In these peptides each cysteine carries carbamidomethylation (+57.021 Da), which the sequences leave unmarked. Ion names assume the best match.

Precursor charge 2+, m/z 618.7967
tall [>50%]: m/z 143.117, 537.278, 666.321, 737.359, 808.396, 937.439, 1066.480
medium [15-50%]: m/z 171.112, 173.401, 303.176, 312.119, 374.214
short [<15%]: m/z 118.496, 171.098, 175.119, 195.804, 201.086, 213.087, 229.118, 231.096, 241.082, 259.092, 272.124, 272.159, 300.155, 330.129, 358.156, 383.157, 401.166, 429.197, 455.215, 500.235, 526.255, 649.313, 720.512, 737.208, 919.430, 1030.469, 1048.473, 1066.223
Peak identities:
175.119,y1 +R
303.176,y3 +GA
374.214,y4 +A
537.278,y5 +Y
666.321,y6 +E
737.359,y7 +A
808.396,y8 +A
937.439,y9 +E
1066.480,y10 +Q(deam)
171.112,b2 +AV
300.155,b3 +Q(deam)
429.197,b4 +E
500.235,b5 +A
919.430,y9-H2O
1048.473,y10-H2O
143.117,a2
272.159,a3
201.086,int. EA
229.118,int. VQ(deam)
231.096,int. Q(deam)E-CO
241.082,int. Q(deam)E-H2O
259.092,int. Q(deam)E
272.124,int. EAA
312.119,int. Q(deam)EA-H2O
330.129,int. Q(deam)EA
401.166,int. Q(deam)EAA
Suggested sequence: AVQ(deam)EAAEYAGAR
Est. probability: 99%
Next best: n/a
Modified residues: deamidation on Q3
Formula: C52H81N15O20
Monoisotopic mass: 1235.5782 Da
Precursor error: +0.5 ppm
Bonds covered: 9 of 11
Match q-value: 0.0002
From protein: Cell shape-determining protein MreB (mreB1, A0A0D8FY42)
Location: 119-130
Organism: Ferrimicrobium acidiphilum
Neutral mass: 1235.579 Da
Residues whose order the peaks leave open: A1-V2, G10-A11

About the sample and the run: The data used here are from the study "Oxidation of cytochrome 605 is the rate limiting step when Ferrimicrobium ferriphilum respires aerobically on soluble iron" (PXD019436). The sample originates from Ferrimicrobium acidiphilum DSM 19497. Sample conditions: run type: fraction series; strain: DSM 19497; material: cells; fraction: basic reverse phase fraction 03. Protease used: trypsin. Mass spectrometer: Orbitrap Fusion. Fragmentation method: HCD.